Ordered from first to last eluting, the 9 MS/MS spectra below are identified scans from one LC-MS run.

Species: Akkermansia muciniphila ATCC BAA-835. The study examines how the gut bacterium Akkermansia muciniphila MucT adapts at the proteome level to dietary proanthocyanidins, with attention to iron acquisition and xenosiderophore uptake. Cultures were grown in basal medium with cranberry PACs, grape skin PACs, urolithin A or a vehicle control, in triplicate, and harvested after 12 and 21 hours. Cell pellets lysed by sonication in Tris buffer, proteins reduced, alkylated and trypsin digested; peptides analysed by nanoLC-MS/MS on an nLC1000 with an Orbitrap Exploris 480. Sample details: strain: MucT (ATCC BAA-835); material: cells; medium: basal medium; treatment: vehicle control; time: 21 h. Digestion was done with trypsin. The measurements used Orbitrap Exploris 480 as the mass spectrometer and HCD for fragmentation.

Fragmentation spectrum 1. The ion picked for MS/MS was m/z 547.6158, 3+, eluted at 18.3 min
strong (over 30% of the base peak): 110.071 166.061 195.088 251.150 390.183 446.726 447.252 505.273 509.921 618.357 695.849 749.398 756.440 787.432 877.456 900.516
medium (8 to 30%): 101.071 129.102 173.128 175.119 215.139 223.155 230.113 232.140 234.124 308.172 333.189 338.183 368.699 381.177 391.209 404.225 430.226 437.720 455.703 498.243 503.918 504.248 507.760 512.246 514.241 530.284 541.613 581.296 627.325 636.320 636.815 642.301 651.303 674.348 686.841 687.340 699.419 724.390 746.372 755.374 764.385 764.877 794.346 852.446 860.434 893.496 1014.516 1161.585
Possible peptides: {"IHTQFHQMLTATGR": "99%"}
Theoretical neutral mass: 1639.8253 Da
Share of listed intensity explained: 62%
Organism: Akkermansia muciniphila
Stretches of unproven order: T3-Q4
Assigned peaks:
  101.071 imm(Q)
  110.071 imm(H)
  175.119 y1
  215.139 int. LT
  223.155 a2
  230.113 int. TQ
  232.140 y2
  251.150 b2
  333.189 y3
  404.225 y4
  430.226 y8-H2O^2
  437.720 b7-H2O^2
  446.726 b7^2
  505.273 y5
  507.760 y9^2
  509.921 y13^3
  512.246 b8^2
  514.241 int. HTQF
  541.613 precursor-H2O^3
  581.296 y10^2
  618.357 y6
  627.325 b5
  636.320 y11-H2O^2
  636.815 y11-NH3^2
  686.841 y12-H2O^2
  687.340 y12-NH3^2
  695.849 y12^2
  746.372 b6-H2O
  749.398 y7
  755.374 y13-H2O^2
  764.385 b6
  860.434 y8-NH3
  877.456 y8
  1014.516 y9
  1161.585 y10
Probable co-eluting peptide: SLHGNISLPR, 2+, precursor 547.31. Ions: b3 338.183, y6 699.419, y7 756.440, y8 893.496

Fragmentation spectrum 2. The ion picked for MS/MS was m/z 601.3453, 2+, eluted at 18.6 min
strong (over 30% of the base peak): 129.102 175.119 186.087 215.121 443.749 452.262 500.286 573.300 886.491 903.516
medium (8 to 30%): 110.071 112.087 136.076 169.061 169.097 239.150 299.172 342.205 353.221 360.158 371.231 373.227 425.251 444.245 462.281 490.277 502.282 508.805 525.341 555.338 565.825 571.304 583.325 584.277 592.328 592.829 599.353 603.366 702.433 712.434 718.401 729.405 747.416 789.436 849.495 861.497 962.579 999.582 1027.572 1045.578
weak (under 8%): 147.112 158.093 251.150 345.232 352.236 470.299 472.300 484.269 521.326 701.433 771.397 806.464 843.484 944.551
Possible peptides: {"ANLPAYQLRR": "99%"}
Theoretical neutral mass: 1200.6727 Da
Share of listed intensity explained: 58%
Organism: Akkermansia muciniphila
Stretches of unproven order: A5-R9
Assigned peaks:
  112.087 imm(R-NH3)
  136.076 imm(Y)
  158.093 a2
  169.061 b2-NH3
  169.097 int. PA
  175.119 y1
  186.087 b2
  299.172 b3
  443.749 y7-NH3^2
  452.262 y7^2
  500.286 y8-NH3^2
  508.805 y8^2
  555.338 y4-NH3
  565.825 y9^2
  573.300 int. PAYQL
  592.829 precursor-NH3^2
  718.401 y5-NH3
  729.405 int. PAYQLR
  789.436 y6-NH3
  806.464 y6
  886.491 y7-NH3
  903.516 y7
  999.582 y8-NH3
  1027.572 b9

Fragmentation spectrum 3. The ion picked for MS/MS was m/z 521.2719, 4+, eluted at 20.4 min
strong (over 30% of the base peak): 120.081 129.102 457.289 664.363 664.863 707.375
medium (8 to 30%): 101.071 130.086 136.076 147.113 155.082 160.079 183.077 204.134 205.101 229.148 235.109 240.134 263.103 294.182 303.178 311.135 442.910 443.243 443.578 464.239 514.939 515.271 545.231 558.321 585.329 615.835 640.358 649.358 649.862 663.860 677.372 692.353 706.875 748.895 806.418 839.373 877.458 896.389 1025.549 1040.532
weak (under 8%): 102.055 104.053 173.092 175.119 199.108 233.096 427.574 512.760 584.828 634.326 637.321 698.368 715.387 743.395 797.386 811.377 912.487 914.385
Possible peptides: {"EAQGSLLTNKYAEGYPGKR": "90%"}
Theoretical neutral mass: 2081.0542 Da
Share of listed intensity explained: 17%
Organism: Akkermansia muciniphila
Stretches of unproven order: E1-L6, T8-Y11, G14-Y15, P16-K18
Assigned peaks:
  101.071 imm(Q)
  102.055 a1
  136.076 imm(Y)
  173.092 a2
  175.119 y1
  183.077 b2-H2O
  229.148 y4^2
  311.135 b3-H2O
  457.289 y4
  677.372 y6
  692.353 y12^2
  748.895 y13^2
  806.418 y7
  877.458 y8

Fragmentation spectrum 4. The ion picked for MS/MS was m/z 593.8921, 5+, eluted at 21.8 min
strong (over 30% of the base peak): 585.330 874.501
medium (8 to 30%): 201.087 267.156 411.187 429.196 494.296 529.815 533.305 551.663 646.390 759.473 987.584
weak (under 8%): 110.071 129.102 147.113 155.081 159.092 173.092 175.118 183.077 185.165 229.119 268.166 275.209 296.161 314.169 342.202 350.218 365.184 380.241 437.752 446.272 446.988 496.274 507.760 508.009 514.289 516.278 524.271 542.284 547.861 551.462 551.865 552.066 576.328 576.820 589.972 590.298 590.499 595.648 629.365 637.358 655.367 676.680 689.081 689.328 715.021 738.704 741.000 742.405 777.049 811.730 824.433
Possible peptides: {"VIHEGTDADGWHTLTVRAEAGTDTREK": "90%"}
Theoretical neutral mass: 2964.4326 Da
Share of listed intensity explained: 21%
Organism: Akkermansia muciniphila
Stretches of unproven order: V1-I2, E4-T6, G10-W11, L14-D23, T24-E26
Assigned peaks:
  110.071 imm(H)
  129.102 y1-H2O
  147.113 y1
  159.092 imm(W)
  185.165 a2
  267.156 y4^2
  350.218 b3
  516.278 y14^3
  533.305 y4
  551.462 y25^5
  551.663 y25^5+i
  551.865 y25^5+2i
  552.066 y25^5+3i
  590.298 precursor-H2O^5
  590.499 precursor-H2O^5+i
  595.648 y16^3
  676.680 y18^3
  715.021 y19^3
  738.704 y20^3
  777.049 y21^3
  811.730 b23^3
  824.433 y15^2
Probable co-eluting peptide: EALDLLSGNKK, 2+, precursor 594.34. Ions: b2 201.087, y2 275.209, b3 314.169, b4 429.196, y4 446.272, b5 542.284, y6 646.390, b6 655.367, y7 759.473, y8 874.501, y9 987.584

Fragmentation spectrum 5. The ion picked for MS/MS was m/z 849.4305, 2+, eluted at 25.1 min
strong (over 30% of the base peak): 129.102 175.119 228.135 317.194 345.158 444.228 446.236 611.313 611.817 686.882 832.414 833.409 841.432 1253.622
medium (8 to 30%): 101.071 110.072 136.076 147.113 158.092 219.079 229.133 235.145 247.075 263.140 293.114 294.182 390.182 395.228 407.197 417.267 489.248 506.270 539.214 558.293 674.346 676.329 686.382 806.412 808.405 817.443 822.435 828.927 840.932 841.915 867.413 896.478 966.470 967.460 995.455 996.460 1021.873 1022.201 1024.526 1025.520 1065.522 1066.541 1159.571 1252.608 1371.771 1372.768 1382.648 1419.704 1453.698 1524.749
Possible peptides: {"VYVDRVYEIDEAAR": "99%"}
Theoretical neutral mass: 1696.8420 Da
Share of listed intensity explained: 24%
Organism: Akkermansia muciniphila
Stretches of unproven order: V1-Y2, V3-D4, V6-E8, I9-D10
Assigned peaks:
  136.076 imm(Y)
  158.092 y1-NH3
  175.119 y1
  229.133 y2-NH3
  235.145 a2
  263.140 b2
  317.194 y3
  446.236 y4
  611.313 y10^2
  674.346 y6
  1024.526 b8
  1065.522 y9
  1252.608 b10

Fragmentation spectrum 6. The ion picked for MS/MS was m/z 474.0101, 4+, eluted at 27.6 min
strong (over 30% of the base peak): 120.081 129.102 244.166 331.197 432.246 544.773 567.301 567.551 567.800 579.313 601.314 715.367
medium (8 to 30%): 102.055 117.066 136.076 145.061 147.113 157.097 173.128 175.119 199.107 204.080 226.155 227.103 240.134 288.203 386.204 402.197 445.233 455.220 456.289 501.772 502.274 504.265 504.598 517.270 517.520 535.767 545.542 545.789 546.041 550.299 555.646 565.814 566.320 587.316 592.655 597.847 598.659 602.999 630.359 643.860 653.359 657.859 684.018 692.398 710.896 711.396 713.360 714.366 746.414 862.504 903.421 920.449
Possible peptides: {"SGEKAPEGFKGILFTSPK": "99%"}
Theoretical neutral mass: 1892.0044 Da
Share of listed intensity explained: 55%
Organism: Akkermansia muciniphila
Stretches of unproven order: S1-G2, E3-K4, P6-E7, G8-F9
Assigned peaks:
  102.055 imm(E)
  117.066 a2
  120.081 imm(F)
  129.102 y1-H2O
  145.061 b2
  147.113 y1
  157.097 y3-H2O^2
  199.107 int. PE-CO
  226.155 y2-H2O
  227.103 int. PE
  244.166 y2
  331.197 y3
  386.204 int. GEKA
  402.197 b4
  432.246 y4
  535.767 b11-H2O^2
  544.773 b11^2
  579.313 y5
  597.847 y11^2
  601.314 b12^2
  653.359 y12-H2O^2
  657.859 b13^2
  692.398 y6
  710.896 y13^2
  711.396 y13^2+i
  746.414 y14^2
  862.504 y8
  903.421 b9

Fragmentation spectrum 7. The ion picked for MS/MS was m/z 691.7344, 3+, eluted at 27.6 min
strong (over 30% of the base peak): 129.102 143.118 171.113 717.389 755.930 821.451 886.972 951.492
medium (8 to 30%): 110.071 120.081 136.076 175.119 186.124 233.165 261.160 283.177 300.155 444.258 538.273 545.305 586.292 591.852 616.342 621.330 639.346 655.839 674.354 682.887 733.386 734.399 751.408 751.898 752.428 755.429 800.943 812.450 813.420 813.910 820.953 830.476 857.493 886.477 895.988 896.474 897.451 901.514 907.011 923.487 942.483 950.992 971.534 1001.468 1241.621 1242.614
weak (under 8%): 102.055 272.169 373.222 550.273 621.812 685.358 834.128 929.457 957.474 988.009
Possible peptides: {"IFVIVQDDKDLSKAIGRR": "90%"}
Theoretical neutral mass: 2072.1742 Da
Share of listed intensity explained: 11%
Organism: Akkermansia muciniphila
Stretches of unproven order: I1-F2, V5-K13, A14-R17
Assigned peaks:
  120.081 imm(F)
  175.119 y1
  233.165 a2
  261.160 b2
  751.408 b13^2
  800.943 y14^2
  857.493 y15^2
  907.011 y16^2
  971.534 y17-H2O^2

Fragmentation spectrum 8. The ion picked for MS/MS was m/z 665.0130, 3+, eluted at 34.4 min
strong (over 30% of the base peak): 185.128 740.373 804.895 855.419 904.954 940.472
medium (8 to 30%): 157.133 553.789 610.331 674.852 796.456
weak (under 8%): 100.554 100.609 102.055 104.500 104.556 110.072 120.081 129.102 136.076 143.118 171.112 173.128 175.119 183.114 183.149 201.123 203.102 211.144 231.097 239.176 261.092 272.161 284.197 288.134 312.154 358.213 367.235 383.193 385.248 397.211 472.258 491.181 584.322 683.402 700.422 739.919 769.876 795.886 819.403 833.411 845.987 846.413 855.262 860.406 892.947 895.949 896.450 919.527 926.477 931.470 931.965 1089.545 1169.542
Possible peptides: {"IAVTEMELYNEVARQAR": "99%"}
Theoretical neutral mass: 1992.0099 Da
Share of listed intensity explained: 86%
Organism: Akkermansia muciniphila
Stretches of unproven order: N10-E11, V12-A16
Assigned peaks:
  102.055 imm(E)
  136.076 imm(Y)
  143.118 int. AV-CO
  157.133 a2
  171.112 int. AV
  173.128 int. VT-CO
  175.119 y1
  183.114 int. VT-H2O
  185.128 b2
  201.123 int. VT
  203.102 int. TE-CO
  231.097 int. TE
  261.092 int. EM
  272.161 int. AVT
  284.197 b3
  367.235 b4-H2O
  385.248 b4
  472.258 y8^2
  491.181 int. TEME
  553.789 y9^2
  584.322 y5-NH3
  610.331 y10^2
  674.852 y11^2
  683.402 y6-NH3
  700.422 y6
  740.373 y12^2
  795.886 y13-H2O^2
  804.895 y13^2
  846.413 y14-H2O^2
  855.419 y14^2
  895.949 y15-H2O^2
  896.450 y15-H2O^2+i
  904.954 y15^2
  926.477 y8-NH3
  931.470 y16-H2O^2
  931.965 y16-NH3^2
  940.472 y16^2
  1089.545 y9-NH3

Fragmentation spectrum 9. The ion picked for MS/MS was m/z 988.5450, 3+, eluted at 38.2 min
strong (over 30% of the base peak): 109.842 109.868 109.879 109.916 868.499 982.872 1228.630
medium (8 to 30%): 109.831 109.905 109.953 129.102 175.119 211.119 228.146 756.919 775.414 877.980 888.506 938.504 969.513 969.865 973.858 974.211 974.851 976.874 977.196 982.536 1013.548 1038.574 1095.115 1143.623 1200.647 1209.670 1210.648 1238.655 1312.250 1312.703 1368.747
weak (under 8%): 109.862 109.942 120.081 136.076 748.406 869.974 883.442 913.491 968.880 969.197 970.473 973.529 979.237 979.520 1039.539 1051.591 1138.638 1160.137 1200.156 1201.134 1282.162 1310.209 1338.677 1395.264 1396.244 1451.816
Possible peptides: {"ARLFGTEIPNEKRIEASLPYIYGIGR": "99%"}
Theoretical neutral mass: 2962.6029 Da
Share of listed intensity explained: 49%
Organism: Akkermansia muciniphila
Stretches of unproven order: A1-R2, L3-F4, G5-E7, P9-E11, K12-R13, I14-E15, P19-Y20, Y22-G23, I24-G25
Assigned peaks:
  120.081 imm(F)
  136.076 imm(Y)
  175.119 y1
  211.119 b2-NH3
  228.146 b2
  748.406 b13-NH3^2
  756.919 b13^2
  775.414 b7
  868.499 y15^2
  877.980 b15^2
  888.506 b8
  913.491 b16^2
  938.504 y8
  982.536 precursor-H2O^3
  982.872 precursor-NH3^3
  1013.548 b18^2
  1038.574 y18^2
  1051.591 y9
  1095.115 y19^2
  1138.638 y10
  1143.623 b20^2
  1200.156 b21^2
  1200.647 a11
  1201.134 y21-H2O^2
  1209.670 y11
  1228.630 b11
  1238.655 y22^2
  1310.209 b23^2
  1368.747 y24^2
  1395.264 b25^2
  1451.816 y13